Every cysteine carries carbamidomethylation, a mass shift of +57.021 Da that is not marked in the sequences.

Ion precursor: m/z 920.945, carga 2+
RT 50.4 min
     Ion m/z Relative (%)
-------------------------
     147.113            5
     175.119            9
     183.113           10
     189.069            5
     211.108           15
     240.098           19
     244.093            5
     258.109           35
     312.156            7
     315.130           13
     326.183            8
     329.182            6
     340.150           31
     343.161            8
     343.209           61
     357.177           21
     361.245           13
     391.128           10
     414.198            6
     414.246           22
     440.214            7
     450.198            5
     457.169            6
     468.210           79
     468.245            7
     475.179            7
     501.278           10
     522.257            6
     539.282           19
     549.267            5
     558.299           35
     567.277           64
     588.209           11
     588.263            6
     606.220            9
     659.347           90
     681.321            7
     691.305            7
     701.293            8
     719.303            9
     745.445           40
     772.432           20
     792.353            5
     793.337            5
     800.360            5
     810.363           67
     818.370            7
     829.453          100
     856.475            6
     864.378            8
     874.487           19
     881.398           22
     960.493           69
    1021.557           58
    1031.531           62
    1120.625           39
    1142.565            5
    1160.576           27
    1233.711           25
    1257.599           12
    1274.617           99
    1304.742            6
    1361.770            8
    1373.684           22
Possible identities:
  [-17.0265]-QVEQVNEAMGITGSAPAR (99%)
Chemical formula: C76H125N23O28S
Calculated monoisotopic mass: 1839.8785 Da
Explained intensity: 78%
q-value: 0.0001
Residues whose order the peaks leave open: Q1-V2, P16-A17
Fragment matches:
- 829.453: y9
- 1274.617: y13
- 659.347: y7
- 468.210: b4
- 960.493: y10
- 810.363: b7
- 567.277: b5
- 1031.531: y11
- 343.209: y3
- 558.299: y6
- 258.109: int EQ
- 340.150: b3
- 1160.576: y12
- 1373.684: y14
- 414.246: y4
- 881.398: b8
- 357.177: int VEQ
- 772.432: y8
- 240.098: int EQ-H2O
- 539.282: a5
- 211.108: b2
- 315.130: int NEA
- 1257.599: y13-NH3
- 501.278: y5
- 183.113: a2
- 175.119: y1
- 864.378: b8-NH3
- 326.183: y3-NH3
- 343.161: int VNE
- 440.214: a4
- 681.321: b6
- 312.156: a3
- 329.182: int GITG
- 414.198: int VNEA
- 244.093: int NE
- 549.267: b5-H2O
- 792.353: b7-H2O
- 1142.565: y12-H2O
- 450.198: b4-H2O
- 793.337: b7-NH3
Probable co-eluting peptide: MGSDSGALVFEPSTVTIK (2+, m/z 919.96): y1 147.113, b2 189.069, y3 361.245, b4 391.128, b7 606.220, b8 719.303, y7 745.445, b9 818.370, y8 874.487, y9 1021.557, y10 1120.625, y11 1233.711, y12 1304.742, y13 1361.770

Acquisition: Species sampled: Synechocystis sp. PCC 6803 substr. GT-I. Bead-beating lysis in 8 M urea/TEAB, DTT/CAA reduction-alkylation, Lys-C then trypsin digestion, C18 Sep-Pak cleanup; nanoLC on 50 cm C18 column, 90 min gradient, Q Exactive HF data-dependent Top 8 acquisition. The sample: strain: PCC 6803 substrain GT-I; material: cells; medium: BG-11; setting: turbidostat photobioreactor, artificial day-night light regime, 7% CO2. The digesting enzyme was trypsin. Instrument: Q Exactive HF, HCD.